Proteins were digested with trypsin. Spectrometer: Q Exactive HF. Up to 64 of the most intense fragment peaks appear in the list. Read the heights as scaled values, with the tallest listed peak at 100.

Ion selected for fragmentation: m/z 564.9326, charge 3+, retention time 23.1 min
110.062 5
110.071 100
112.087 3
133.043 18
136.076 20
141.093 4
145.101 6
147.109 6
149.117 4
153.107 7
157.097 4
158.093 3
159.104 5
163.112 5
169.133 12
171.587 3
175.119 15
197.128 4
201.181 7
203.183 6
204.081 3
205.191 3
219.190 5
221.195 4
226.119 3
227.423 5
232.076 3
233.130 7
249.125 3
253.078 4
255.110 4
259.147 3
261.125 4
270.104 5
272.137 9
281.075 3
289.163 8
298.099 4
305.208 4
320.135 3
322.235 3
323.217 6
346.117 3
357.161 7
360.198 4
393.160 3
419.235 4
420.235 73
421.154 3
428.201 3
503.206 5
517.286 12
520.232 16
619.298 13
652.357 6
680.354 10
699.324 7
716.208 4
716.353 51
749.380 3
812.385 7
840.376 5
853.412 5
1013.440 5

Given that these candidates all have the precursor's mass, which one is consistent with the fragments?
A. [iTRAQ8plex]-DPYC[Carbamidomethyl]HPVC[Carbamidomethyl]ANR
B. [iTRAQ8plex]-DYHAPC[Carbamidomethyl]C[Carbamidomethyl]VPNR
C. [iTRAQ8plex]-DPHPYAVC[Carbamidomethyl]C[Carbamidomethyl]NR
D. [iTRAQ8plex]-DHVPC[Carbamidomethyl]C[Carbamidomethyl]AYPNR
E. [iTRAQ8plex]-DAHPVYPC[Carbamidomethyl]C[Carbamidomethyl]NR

The peptide is [iTRAQ8plex]-DPYC[Carbamidomethyl]HPVC[Carbamidomethyl]ANR (A).

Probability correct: 99%
Annotation: {"110.07": "imm(H)", "420.24": "b1", "716.35": "y6", "136.08": "imm(Y)", "133.04": "imm(C(cam))", "520.23": "y4", "175.12": "y1", "619.30": "y5", "169.13": "PV-CO internal", "517.29": "b2", "680.35": "b3", "272.14": "y2-NH3", "289.16": "y2", "357.16": "PVC[Carbamidomethyl] internal", "233.13": "PY-CO internal", "699.32": "y6-NH3", "652.36": "a3", "840.38": "b4", "503.21": "y4-NH3", "1013.44": "y8", "853.41": "y7", "270.10": "C[Carbamidomethyl]H-CO internal", "197.13": "PV internal", "261.13": "PY internal", "360.20": "y3", "298.10": "C[Carbamidomethyl]H internal", "158.09": "y1-NH3", "112.09": "imm(R-NH3)", "204.08": "C[Carbamidomethyl]A-CO internal", "421.15": "PYC[Carbamidomethyl] internal", "346.12": "C[Carbamidomethyl]AN internal", "232.08": "C[Carbamidomethyl]A internal"}